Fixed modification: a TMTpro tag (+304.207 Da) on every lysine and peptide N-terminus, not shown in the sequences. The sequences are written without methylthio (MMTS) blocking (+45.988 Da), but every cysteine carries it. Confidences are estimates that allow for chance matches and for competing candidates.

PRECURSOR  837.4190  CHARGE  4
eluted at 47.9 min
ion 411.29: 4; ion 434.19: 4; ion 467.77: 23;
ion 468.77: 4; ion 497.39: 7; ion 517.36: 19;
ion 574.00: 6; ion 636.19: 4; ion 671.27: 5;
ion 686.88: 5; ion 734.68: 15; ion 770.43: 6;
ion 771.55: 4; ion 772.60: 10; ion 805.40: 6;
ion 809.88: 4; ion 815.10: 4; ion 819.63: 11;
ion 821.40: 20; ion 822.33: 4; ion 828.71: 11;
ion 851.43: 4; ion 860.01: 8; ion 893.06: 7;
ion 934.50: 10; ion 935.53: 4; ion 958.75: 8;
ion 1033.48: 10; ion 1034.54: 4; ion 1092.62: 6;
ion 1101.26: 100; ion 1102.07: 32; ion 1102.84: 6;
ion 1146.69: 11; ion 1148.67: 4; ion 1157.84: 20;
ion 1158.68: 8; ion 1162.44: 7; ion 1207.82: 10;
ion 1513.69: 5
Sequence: ESDGQLVLPSTPAHTHSDEDGVVSSPPQR
Match probability: 0.90
Mods: only the fixed ones; Chemical formula: C135[13C]7H225N39[15N]2O52; Backbone bonds with an ion: 11 of 28; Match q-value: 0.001; Organism: Homo sapiens; Observed mass: 3345.647 Da; Order not fixed by the main ion series: S2-D3, G4-Q5, P9-T11, P12-H16, S17-V22, P26-R29
Matched peaks:
| m/z | ion |
|---|---|
| 434.19 | b1 |
| 467.77 | b6^2+ |
| 497.39 | y4 |
| 517.36 | b7^2+ |
| 636.19 | b3 |
| 671.27 | y6 |
| 686.88 | y13^2+ |
| 734.68 | y21^3+ |
| 770.43 | y7 |
| 821.40 | b5 |
| 822.33 | b5 13C |
| 851.43 | y8-H2O |
| 934.50 | b6 |
| 935.53 | b6 13C |
| 958.75 | y18^2+ |
| 1033.48 | b7 |
| 1034.54 | b7 13C |
| 1101.26 | y21^2+ |
| 1146.69 | b8 |
| 1148.67 | y22-H2O^2+ |
| 1157.84 | y22^2+ |

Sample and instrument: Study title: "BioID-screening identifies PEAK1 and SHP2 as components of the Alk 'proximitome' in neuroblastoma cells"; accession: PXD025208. Organism(s): Homo sapiens. Sample details: strain: neuroblastoma cell line expressing inducible ALK-BirA*; material: cells; extract: streptavidin pull-down of biotinylated proteins. Cleavage enzyme: trypsin. Fragment spectra were generated by CID and measured on Orbitrap Fusion Lumos. Fragments were measured at unit resolution, so match them within 0.5 m/z.